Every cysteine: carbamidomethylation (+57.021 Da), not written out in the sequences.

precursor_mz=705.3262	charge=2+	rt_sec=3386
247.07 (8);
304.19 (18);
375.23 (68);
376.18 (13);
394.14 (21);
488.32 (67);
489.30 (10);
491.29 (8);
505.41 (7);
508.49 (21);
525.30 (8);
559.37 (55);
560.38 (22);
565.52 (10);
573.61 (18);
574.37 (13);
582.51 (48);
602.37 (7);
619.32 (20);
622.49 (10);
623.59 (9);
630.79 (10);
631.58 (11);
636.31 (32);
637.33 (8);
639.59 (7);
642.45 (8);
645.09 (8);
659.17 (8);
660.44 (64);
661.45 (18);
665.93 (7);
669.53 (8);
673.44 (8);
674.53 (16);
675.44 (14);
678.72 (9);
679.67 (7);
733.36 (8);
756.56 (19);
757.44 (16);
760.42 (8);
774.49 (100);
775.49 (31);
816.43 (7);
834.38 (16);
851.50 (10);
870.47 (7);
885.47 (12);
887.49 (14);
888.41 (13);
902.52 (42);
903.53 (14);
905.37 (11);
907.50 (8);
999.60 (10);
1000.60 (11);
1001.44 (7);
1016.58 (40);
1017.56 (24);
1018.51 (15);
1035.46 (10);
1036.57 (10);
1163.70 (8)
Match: MDFNQNTALAER
Match confidence: 0.99
Mods: none; Chemical formula: C58H92N18O21S; Bond coverage: 9 of 11; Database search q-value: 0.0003; Observed mass: 1408.638 Da
Annotated peaks:
y2 304.19
y3 375.23
y4 488.32
y5 559.37
y6 660.44
y7 774.49
y8 902.52
y9 1016.58
y10 1163.70
y10 2+ 582.51
b2 247.07
b3 394.14
b5 636.31
b7 851.50
b9 1035.46
y6-H2O 642.45
y8-NH3 885.47
b4-NH3 491.29
b5-NH3 619.32
b6-NH3 733.36
b7-NH3 834.38
b8-NH3 905.37
y4 isotope 489.30
y5 isotope 560.38
b5 isotope 637.33
y6 isotope 661.45
y7 isotope 775.49
y8 isotope 903.53
y9 isotope 1017.56

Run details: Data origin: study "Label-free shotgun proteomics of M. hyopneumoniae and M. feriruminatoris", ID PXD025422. Species listed for the study: Mesomycoplasma hyopneumoniae 232 and Mycoplasma feriruminatoris. Recorded for this sample: strain: 232; material: cells; medium: Hayflick medium without glucose with 0.5% sodium pyruvate; time: 48 h growth. The enzyme used for digestion was trypsin. Setup: LTQ Orbitrap Velos, CID. Fragment tolerance: 0.5 m/z.